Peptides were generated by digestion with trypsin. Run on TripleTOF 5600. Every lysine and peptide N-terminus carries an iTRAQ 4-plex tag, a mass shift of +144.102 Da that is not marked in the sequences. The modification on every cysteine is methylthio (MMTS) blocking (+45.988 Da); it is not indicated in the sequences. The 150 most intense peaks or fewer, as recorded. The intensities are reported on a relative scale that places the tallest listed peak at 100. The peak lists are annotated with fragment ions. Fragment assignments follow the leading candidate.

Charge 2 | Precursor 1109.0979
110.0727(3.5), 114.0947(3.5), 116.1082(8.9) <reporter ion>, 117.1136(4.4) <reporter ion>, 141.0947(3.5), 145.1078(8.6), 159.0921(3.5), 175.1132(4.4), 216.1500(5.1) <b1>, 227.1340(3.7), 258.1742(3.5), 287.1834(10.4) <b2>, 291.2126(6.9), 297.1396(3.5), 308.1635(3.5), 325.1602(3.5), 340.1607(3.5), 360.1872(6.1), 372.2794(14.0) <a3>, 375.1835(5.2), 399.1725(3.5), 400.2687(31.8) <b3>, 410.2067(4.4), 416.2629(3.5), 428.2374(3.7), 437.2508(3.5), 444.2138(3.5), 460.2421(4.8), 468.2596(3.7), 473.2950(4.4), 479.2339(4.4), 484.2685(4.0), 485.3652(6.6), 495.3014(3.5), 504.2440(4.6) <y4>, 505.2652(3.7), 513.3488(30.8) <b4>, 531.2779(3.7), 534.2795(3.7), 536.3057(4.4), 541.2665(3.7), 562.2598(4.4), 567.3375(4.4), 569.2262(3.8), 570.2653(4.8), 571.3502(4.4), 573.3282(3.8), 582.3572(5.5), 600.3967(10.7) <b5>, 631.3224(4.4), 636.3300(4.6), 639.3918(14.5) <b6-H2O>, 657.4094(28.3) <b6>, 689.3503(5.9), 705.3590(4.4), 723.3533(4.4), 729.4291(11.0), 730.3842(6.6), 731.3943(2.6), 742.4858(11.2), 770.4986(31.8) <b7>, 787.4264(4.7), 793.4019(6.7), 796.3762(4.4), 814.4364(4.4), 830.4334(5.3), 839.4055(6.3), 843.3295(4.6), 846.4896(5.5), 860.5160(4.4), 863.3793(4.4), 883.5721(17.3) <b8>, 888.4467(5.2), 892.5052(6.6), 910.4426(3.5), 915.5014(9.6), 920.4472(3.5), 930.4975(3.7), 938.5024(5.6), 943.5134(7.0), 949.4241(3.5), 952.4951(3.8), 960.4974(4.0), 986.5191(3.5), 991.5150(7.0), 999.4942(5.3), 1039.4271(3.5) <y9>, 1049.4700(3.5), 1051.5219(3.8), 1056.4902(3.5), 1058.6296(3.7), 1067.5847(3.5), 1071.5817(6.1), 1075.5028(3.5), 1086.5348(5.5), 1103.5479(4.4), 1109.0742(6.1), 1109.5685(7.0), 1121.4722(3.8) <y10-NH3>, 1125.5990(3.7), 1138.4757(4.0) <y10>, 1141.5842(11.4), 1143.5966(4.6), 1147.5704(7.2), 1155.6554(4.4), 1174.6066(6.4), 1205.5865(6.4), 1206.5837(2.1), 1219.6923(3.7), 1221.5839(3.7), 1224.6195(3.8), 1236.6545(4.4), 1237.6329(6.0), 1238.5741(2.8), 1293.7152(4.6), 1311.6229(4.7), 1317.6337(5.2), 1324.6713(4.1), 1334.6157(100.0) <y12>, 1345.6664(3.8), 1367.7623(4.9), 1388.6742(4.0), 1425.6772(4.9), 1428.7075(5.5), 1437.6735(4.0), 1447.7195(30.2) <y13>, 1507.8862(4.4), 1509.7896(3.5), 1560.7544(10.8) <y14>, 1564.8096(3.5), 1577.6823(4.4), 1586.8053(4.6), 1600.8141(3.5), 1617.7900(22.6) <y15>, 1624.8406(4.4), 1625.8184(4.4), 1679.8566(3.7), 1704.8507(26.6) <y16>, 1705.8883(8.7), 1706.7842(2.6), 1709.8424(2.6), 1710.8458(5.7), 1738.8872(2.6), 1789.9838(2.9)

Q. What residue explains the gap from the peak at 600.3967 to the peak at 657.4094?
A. The observed gap, 57.0127, agrees with the residue mass of glycine (G), 57.0215.

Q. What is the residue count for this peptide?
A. 20 residues long.

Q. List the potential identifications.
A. {"AALLSGLIPVVCVGETEAER": "99%"}